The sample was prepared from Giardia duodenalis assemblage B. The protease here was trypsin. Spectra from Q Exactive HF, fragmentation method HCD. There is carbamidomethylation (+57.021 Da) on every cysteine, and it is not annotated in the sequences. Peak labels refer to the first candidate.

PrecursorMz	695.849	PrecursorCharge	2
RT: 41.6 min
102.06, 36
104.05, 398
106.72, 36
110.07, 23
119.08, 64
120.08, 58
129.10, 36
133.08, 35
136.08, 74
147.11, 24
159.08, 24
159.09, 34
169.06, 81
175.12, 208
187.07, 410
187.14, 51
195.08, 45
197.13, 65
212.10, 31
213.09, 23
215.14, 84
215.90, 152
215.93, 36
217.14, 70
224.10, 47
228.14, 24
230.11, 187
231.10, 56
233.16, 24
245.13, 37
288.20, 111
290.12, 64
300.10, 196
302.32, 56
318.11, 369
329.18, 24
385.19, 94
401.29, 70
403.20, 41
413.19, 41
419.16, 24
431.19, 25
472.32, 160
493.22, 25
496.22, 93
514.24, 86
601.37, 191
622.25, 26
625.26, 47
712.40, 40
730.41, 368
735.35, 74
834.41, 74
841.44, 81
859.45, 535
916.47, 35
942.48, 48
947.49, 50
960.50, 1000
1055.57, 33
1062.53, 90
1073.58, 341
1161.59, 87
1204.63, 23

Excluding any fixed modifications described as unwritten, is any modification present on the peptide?
No, there is none to report.

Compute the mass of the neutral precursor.
Applying (m/z − 1.00728) × 2 yields 1389.683 Da.

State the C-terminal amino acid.
R, arginine.

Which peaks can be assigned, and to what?
960.50: y8
859.45: y7
187.07: b2
104.05: Imm-M
318.11: b3
730.41: y6
1073.58: y9
175.12: y1
300.10: b3-H2O
601.37: y5
472.32: y4
288.20: y2
514.24: b5-H2O
215.14: internal LT
169.06: b2-H2O
841.44: y7-H2O
217.14: internal ML-CO
401.29: y3
197.13: internal LT-H2O
290.12: a3
231.10: internal TE
187.14: internal LT-CO
942.48: y8-H2O
413.19: b4-H2O
403.20: a4
712.40: y6-H2O
245.13: internal ML
102.06: a1
1055.57: y9-H2O
431.19: b4
159.08: a2
213.09: internal TE-H2O
1204.63: y10

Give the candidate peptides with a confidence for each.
{"EGMLTEEEALLR": 0.99}

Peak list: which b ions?
b2, b3 and b4.

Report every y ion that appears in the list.
y1, y2, y3, y4, y5, y6, y7, y8, y9 and y10.

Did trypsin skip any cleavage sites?
Zero missed sites.

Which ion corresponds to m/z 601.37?
The peak at m/z 601.37 is y5: the last 5 residues (EALLR), charge 1+.